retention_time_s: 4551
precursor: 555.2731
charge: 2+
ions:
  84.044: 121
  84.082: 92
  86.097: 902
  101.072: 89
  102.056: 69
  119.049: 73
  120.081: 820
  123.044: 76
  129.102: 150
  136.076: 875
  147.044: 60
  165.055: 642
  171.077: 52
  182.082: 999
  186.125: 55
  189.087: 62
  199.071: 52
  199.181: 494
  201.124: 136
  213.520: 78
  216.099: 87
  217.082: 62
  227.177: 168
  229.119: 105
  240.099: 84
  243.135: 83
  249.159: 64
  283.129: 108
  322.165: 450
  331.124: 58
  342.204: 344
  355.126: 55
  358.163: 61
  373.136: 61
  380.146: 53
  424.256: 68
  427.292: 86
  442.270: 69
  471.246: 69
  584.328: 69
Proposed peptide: LLDIEQDTY [99%]
Modified residues: none; Chemical formula: C49H76N10O19; Monoisotopic mass: 1108.5288 Da; Precursor mass error: +2.5 ppm; Explained intensity: 62%; Bonds covered: 5 of 8; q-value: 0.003; Protein: Syntaxin-binding protein 2 (STXBP2, Q15833); Precursor neutral mass: 1108.532 Da; Residues the ladder does not order: I4-E5, Q6-D7
Peak annotations: 182.08 is y1 | 283.13 is y2 | 227.18 is b2 | 342.20 is b3 | 584.33 is b5 | 380.15 is y3-H2O | 199.18 is a2 | 189.09 is internal DT-CO | 199.07 is internal DT-H2O | 201.12 is internal LD-CO | 217.08 is internal DT | 229.12 is internal LD | 243.14 is internal IE | 355.13 is internal EQD-H2O | 358.16 is internal DIE | 373.14 is internal EQD | 471.25 is internal LDIE | 84.04 is imm. E-H2O | 86.10 is imm. L/I | 101.07 is imm. Q | 102.06 is imm. E | 136.08 is imm. Y

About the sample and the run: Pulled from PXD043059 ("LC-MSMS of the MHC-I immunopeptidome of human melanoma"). Biological source: Homo sapiens. Experimental condition: extract: MHC class I immunoprecipitated peptides. A protease was not used on the sample before the peptides were measured. Run on orbitrap.